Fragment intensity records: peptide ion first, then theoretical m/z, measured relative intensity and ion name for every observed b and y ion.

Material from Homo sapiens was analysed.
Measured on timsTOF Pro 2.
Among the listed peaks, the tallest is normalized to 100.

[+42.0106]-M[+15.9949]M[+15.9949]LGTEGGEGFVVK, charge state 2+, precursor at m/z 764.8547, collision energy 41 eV
[337.089,51] (b2+)
[345.250,25] (y3+)
[450.173,24] (b3+)
[492.318,47] (y4+)
[507.194,42] (b4+)
[549.340,27] (y5+)
[608.242,28] (b5+)
[678.382,26] (y6+)
[735.404,37] (y7+)
[737.284,41] (b6+)
[792.425,47] (y8+)
[794.306,25] (b7+)
[851.327,21] (b8+)
[921.468,26] (y9+)
[980.370,22] (b9+)
[1022.515,32] (y10+)
[1079.537,100] (y11+)
[1192.621,26] (y12+)
[1339.656,11] (y13+)

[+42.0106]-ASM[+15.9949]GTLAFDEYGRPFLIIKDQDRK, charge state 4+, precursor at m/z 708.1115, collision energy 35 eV
[303.214,46] (y2+)
[405.144,66] (b4+)
[506.192,39] (b5+)
[508.298,83] (y8++)
[546.299,59] (y4+)
[661.326,100] (y5+)
[789.421,99] (y6+)
[902.505,51] (y7+)
[939.515,76] (y15++)
[997.029,45] (y16++)
[1015.589,25] (y8+)
[1070.563,54] (y17++)
[1106.081,63] (y18++)
[1241.658,52] (y21++)

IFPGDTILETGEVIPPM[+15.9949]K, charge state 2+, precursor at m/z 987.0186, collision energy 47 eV
[261.160,100] (b2+)
[391.201,61] (y3+)
[488.254,43] (y4+)
[744.393,52] (b7+)
[829.449,40] (y7+)
[857.477,15] (b8+)
[886.470,45] (y8+)
[986.519,58] (b9+)
[987.518,92] (y9+)
[1116.561,26] (y10+)
[1485.784,39] (b14+)

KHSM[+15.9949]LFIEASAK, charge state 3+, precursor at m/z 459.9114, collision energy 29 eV
[305.182,36] (y3+)
[376.219,35] (y4+)
[380.694,54] (b6++)
[501.758,43] (b8++)
[505.262,100] (y5+)
[613.313,46] (b5+)
[618.346,42] (y6+)
[760.381,53] (b6+)
[765.414,7] (y7+)
[873.465,57] (b7+)
[1002.508,41] (b8+)